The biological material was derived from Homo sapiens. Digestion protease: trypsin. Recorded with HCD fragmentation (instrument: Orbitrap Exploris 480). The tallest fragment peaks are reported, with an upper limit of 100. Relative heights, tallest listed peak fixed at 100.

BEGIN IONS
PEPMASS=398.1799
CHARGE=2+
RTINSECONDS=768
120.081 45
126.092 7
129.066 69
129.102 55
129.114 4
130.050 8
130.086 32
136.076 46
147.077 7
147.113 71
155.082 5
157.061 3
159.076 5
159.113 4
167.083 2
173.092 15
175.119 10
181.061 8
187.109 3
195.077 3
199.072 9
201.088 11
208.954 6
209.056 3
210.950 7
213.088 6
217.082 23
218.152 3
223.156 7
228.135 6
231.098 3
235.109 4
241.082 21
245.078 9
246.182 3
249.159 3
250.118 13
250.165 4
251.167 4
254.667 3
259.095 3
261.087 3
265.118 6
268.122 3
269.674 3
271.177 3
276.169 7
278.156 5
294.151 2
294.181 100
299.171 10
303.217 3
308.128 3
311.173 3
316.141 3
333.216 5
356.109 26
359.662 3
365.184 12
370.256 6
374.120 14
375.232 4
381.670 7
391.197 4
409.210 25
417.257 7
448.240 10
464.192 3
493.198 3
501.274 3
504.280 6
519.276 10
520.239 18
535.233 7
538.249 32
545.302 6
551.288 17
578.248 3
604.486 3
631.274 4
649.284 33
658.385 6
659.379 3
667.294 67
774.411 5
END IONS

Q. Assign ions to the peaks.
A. 120.08 immonium F, 129.07 b2, 129.10 y1-H2O, 130.09 y1-NH3, 147.11 y1, 173.09 internal AE-CO, 201.09 internal AE, 217.08 internal ED-CO, 231.10 internal EE-CO, 241.08 internal EE-H2O, 245.08 internal ED, 259.10 internal EE, 276.17 y2-H2O, 294.18 y2, 356.11 internal EED-H2O, 374.12 internal EED, 391.20 y3-H2O, 409.21 y3, 520.24 y4-H2O, 538.25 y4, 649.28 y5-H2O, 667.29 y5

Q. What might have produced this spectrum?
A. GAEEDFK
Posterior probability: 99%

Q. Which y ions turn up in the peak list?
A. y1, y2, y3, y4 and y5.

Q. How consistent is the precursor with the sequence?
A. The theoretical value, m/z 398.1796, yields a relative error of +0.8 ppm.

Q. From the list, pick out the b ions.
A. b2.